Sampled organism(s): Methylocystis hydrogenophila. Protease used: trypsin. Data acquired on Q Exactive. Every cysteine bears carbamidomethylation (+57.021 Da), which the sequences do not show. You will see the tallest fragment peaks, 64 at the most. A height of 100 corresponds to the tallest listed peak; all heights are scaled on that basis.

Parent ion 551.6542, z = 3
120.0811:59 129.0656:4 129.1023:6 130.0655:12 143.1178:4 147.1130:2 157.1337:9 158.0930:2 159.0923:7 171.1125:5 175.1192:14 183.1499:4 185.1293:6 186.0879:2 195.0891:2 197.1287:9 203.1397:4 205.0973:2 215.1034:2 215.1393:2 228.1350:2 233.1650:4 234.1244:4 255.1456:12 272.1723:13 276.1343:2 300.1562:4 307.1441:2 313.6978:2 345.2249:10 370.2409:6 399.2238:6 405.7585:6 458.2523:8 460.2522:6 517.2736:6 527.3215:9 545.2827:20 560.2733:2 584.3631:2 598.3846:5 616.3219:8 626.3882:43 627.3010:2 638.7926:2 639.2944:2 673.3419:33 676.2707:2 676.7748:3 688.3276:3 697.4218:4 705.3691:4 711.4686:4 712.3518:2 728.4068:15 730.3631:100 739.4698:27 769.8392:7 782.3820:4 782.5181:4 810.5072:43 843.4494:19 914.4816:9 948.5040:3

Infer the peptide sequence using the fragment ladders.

With m/z 551.6542 and charge 3+, the precursor has a neutral mass of 1651.941 Da.

Beginning at water plus a proton (19.018), read the y ions from the C-terminus:
y1 175.1192: +156.1014 = R
y2 272.1723: +97.0531 = P
y3 458.2523: +186.0800 = W
y4 545.2827: +87.0304 = S
y5 616.3219: +71.0392 = A
y6 673.3419: +57.0200 = G
y7 730.3631: +57.0212 = G
y8 843.4494: +113.0863 = L/I
y9 914.4816: +71.0322 = A
Step from the final y ion to the whole peptide (MH+): 738.47 = a stretch that the mass alone does not identify

Take a proton (1.007) as the start and read the b series from the N-terminus:
b ion 527.3215: +526.3142 = a stretch that the mass alone does not identify
b ion 626.3882: +99.0667 = V
b ion 739.4698: +113.0816 = L/I
b ion 810.5072: +71.0374 = A

Reading, N- to C-terminus: [526.3142 Da]VLALGGASWPR (unresolved stretches are given as masses). L stands for leucine or isoleucine, which have the same mass.

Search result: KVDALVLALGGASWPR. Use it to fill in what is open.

526.3142 = KVDAL (calculated 526.311)
Peptide mass: 1651.941 Da (calculated).

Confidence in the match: secure
Peak labels:
  730.3631 y7
  810.5072 b8
  626.3882 b6
  673.3419 y6
  739.4698 b7
  545.2827 y4
  843.4494 y8
  175.1192 y1
  272.1723 y2
  255.1456 y2-NH3
  527.3215 b5
  157.1337 internal AL-CO
  914.4816 y9
  616.3219 y5
  458.2523 y3
  159.0923 W immonium
  370.2409 b7++
  185.1293 internal AL
  399.2238 internal VDAL
  405.7585 b8++
  171.1125 internal LG
  300.1562 internal DAL
  143.1178 internal LG-CO
  129.0656 internal GA
  782.5181 a8
  712.3518 y7-H2O
  215.1034 internal VD
  186.0879 internal GGA
  228.1350 internal LGG
  313.6978 b6++
  158.0930 y1-NH3